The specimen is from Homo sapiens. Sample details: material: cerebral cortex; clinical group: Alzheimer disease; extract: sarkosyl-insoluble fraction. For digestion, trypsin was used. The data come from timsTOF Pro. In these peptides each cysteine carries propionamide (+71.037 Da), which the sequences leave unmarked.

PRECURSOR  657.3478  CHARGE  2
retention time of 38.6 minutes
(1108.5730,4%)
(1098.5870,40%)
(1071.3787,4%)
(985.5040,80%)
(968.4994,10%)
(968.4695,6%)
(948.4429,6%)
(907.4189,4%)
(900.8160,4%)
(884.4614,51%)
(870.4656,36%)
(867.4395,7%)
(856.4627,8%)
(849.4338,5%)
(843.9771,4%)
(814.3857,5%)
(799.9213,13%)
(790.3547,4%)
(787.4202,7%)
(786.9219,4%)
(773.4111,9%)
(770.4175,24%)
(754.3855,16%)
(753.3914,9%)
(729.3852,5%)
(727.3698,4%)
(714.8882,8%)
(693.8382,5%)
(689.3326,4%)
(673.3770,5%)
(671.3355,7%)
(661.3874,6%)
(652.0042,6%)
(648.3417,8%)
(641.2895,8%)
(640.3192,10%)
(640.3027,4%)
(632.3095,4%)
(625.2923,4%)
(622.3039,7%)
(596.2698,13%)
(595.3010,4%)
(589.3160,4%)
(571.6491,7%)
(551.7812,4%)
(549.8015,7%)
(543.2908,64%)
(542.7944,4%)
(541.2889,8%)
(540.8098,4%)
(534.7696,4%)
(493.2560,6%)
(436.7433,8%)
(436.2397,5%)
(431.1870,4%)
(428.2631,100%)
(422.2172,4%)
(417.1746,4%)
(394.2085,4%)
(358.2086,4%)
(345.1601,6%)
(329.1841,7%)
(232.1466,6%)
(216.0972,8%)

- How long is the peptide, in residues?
  12 residues in total.

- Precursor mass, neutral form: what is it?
  The m/z less the proton mass (1.00728), all multiplied by 2, is 1312.681 Da.

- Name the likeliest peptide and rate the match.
  SQITNNIDPVGR [99%]

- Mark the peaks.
  428.2631 = y4, 543.2908 = y5 +D, 770.4175 = y7 +NI, 884.4614 = y8 +N, 985.5040 = y9 +T, 493.2560 = y9^2, 1098.5870 = y10 +I, 549.8015 = y10^2, 216.0972 = b2 +SQ, 329.1841 = b3 +I, 867.4395 = y8-NH3, 968.4695 = y9-NH3, 541.2889 = y10-NH3^2, 640.3027 = b6-H2O, 641.2895 = b6-NH3, 753.3914 = b7-H2O, 754.3855 = b7-NH3, 648.3417 = precursor-H2O^2